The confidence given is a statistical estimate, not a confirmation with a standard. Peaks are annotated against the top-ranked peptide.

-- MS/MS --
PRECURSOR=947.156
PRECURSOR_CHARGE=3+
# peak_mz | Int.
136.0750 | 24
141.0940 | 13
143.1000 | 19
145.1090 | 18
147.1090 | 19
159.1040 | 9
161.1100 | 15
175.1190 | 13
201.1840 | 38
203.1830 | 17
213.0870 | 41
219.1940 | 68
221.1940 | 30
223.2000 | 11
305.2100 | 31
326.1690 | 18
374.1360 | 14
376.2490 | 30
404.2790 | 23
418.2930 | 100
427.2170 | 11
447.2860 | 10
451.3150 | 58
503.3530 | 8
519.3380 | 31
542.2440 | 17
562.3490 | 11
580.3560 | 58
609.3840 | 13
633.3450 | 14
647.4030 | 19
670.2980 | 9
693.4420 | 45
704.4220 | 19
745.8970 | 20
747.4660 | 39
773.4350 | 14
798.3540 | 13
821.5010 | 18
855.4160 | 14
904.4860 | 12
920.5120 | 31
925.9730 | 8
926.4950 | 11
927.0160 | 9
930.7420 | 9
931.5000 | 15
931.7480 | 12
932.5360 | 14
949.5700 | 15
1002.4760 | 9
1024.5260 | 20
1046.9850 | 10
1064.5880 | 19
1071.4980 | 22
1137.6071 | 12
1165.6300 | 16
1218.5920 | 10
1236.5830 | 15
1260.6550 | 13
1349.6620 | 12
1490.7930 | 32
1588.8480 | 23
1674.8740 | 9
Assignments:
213.0870  int(PD)
305.2100  intact tag
326.1690  int(LPD)
418.2930  b1+
427.2170  int(PDLT)
451.3150  y1+
519.3380  b2+
542.2440  int(PDLTD)
562.3490  y2-H2O+
580.3560  y2+
647.4030  b3+
670.2980  int(PDLTDQ)
693.4420  y3+
704.4220  b4+
745.8970  y10++
821.5010  y4+
855.4160  b5+
932.5360  y5-NH3+
949.5700  y5+
1002.4760  b6+
1064.5880  y6+
1071.4980  b7-H2O+
1165.6300  y7+
1236.5830  b8+
1349.6620  b9+
1490.7930  y10+
Top hit: [+304.2054]-LTQGC[+47.9847]FSFLPDLTDQQIEK[+304.2054] [high]
PTMs: an iTRAQ 8-plex tag on the N-terminus, trioxidation on C5 and an iTRAQ 8-plex tag on K19
Chemical formula: C111[13C]14H199N29[15N]2O41S
Intensity explained: 50%
Taxon: Phaeodactylum tricornutum
Measured neutral mass: 2838.446 Da

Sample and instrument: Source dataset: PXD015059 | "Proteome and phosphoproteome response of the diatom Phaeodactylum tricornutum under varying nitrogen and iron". The sample was taken from Phaeodactylum tricornutum. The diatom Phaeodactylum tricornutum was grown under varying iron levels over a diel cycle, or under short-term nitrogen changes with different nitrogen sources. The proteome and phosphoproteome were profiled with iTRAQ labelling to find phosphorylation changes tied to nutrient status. enzyme=trypsin. The peptides were measured on LTQ Orbitrap Velos.